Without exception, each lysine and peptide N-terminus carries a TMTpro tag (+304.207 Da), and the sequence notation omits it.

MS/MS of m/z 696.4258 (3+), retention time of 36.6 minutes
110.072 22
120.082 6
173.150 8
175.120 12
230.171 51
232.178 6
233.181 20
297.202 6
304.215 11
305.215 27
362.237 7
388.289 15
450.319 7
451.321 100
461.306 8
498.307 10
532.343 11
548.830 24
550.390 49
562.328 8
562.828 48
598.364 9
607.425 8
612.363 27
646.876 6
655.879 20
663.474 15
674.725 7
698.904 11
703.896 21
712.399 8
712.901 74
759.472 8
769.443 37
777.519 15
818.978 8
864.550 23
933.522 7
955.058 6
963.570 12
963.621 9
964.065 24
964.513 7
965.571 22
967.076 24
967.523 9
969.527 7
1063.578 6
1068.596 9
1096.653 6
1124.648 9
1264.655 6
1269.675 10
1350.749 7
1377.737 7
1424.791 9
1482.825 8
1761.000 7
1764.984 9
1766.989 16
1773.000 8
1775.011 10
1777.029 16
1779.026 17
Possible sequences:
1) KEEEVSNLVK (confidence 99%)
Elemental formula: C74[13C]21H162N16[15N]6O28; Error: +4.8 ppm; Matched intensity: 50%; Bonds covered: 8 of 9; Protein: Peroxisomal trans-2-enoyl-CoA reductase (Pecr, Q99MZ7); Residues whose order the peaks leave open: none
Peak assignments:
mz,ion
305.215,tag ion
451.321,y1
498.307,b3 2+
550.390,y2
562.828,b4 2+
612.363,b5 2+
646.876,b6-H2O 2+
655.879,b6 2+
663.474,y3
703.896,b7-H2O 2+
712.901,b7 2+
769.443,b8 2+
777.519,y4
818.978,b9 2+
864.550,y5
963.621,y6
1096.653,a4
1124.648,b4
1350.749,y9
1424.791,b7

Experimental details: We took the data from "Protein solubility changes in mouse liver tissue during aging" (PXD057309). The analysed material came from Mus musculus. Recorded for this sample: run type: fraction series; material: liver; fraction: 40. The proteins underwent trypsin digestion. For these measurements the instrument was Orbitrap Exploris 480 and fragmentation was done by HCD.